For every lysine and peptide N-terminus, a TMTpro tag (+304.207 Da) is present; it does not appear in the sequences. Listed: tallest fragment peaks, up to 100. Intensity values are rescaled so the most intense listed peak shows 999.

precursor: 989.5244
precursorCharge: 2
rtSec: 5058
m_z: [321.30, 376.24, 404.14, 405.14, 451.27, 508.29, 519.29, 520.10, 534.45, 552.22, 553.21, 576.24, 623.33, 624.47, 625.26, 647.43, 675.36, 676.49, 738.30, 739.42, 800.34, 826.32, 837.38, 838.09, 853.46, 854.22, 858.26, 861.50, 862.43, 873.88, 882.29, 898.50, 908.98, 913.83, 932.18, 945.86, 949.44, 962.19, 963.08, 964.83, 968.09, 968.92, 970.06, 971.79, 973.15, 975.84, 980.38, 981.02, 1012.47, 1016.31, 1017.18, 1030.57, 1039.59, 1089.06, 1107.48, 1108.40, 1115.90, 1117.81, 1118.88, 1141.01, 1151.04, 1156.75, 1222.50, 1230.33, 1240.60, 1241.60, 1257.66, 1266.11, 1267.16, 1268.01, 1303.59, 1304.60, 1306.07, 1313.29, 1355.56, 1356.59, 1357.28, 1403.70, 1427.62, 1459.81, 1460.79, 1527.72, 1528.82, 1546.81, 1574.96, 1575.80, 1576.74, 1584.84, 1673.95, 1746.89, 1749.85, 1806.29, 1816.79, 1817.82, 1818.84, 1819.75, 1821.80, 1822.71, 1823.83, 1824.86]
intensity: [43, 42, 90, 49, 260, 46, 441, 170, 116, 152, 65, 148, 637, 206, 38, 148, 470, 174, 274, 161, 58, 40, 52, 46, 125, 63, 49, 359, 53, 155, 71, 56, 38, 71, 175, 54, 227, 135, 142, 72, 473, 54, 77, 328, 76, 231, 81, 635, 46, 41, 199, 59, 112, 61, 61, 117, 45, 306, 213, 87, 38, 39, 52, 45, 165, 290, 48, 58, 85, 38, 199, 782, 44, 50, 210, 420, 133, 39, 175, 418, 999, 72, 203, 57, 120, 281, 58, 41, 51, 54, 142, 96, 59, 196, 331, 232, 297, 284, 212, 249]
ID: VDGVWTYDDATK
Reliability: very strong, 99%
Alternative assignments: none
Formula: C77[13C]14H138N16[15N]4O28; Precursor error: +0.1 ppm; Bonds covered: 10 of 11; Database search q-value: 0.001; Protein's organism: Streptococcus sp.; Precursor neutral mass: 1977.034 Da; Termini: one end was not made by the enzyme; Residues whose order the peaks leave open: T6-Y7
Peak annotations: {"451.27": "y1", "552.22": "y2", "623.33": "y3", "738.30": "y4", "853.46": "y5", "1303.59": "y8", "1459.81": "y10", "404.14": "b1", "519.29": "b2", "576.24": "b3", "675.36": "b4", "861.50": "b5", "1240.60": "b8", "1355.56": "b9", "1527.72": "b11", "1107.48": "b7-H2O", "1222.50": "b8-H2O", "376.24": "a1", "647.43": "a4", "980.38": "parent-H2O(2+)", "520.10": "b2+i", "553.21": "y2+i", "624.47": "y3+i", "676.49": "b4+i", "739.42": "y4+i", "862.43": "b5+i"}

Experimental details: The sample comes from Mus musculus. Recorded for this sample: strain: E14 embryonic stem cells, DPY30-mAID; material: cells; extract: immunoprecipitate; mixed conditions: vehicle (DMSO) 0 h and auxin 8 h; anti-RNA polymerase II and IgG control pull-downs. Enzyme used for proteolysis: trypsin. Peptides were fragmented with CID and the spectra were recorded on Orbitrap Fusion Lumos. MS2 resolution: low (0.5 m/z tolerance).